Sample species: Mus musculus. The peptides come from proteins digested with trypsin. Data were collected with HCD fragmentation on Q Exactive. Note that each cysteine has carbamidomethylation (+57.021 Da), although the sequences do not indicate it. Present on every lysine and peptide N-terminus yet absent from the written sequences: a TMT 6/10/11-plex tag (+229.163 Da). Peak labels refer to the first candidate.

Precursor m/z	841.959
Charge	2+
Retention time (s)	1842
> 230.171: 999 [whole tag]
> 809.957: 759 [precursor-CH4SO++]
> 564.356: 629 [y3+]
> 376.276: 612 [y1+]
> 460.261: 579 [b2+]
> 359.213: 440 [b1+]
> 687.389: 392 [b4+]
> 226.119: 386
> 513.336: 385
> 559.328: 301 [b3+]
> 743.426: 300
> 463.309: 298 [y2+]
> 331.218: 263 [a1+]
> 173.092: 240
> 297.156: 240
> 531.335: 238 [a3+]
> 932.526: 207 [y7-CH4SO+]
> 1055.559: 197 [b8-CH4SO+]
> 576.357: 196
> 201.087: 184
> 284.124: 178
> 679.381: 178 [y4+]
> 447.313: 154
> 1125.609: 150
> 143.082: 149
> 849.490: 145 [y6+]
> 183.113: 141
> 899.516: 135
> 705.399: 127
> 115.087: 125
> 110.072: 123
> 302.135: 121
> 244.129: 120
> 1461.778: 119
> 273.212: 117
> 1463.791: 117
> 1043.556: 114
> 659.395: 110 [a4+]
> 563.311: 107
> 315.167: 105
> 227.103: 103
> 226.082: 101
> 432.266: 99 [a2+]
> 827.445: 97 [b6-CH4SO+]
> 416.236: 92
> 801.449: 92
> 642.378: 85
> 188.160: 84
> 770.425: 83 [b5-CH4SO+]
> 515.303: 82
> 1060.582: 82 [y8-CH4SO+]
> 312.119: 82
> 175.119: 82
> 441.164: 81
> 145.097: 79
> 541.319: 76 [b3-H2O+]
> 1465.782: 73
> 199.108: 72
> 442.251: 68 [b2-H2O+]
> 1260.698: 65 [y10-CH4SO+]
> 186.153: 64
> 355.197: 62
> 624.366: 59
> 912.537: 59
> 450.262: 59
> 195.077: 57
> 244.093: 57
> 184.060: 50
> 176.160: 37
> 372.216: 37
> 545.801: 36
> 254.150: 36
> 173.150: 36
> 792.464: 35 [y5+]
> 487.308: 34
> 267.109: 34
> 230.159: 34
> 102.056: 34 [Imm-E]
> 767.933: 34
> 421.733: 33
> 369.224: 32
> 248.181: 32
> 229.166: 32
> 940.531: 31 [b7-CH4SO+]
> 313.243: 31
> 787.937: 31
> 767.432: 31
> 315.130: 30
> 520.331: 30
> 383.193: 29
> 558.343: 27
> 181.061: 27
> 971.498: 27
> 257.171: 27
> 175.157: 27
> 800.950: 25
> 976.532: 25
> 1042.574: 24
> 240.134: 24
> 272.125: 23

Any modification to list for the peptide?
Affirmative: oxidation on M5.

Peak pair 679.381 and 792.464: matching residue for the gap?
Peak-to-peak difference 113.083; matches leucine or isoleucine (L/I), residue mass 113.084.

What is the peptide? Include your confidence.
ETVQM[+15.9949]GLDTSK (confident)

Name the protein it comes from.
Perilipin-4 (Plin4, O88492), residues 972 to 982.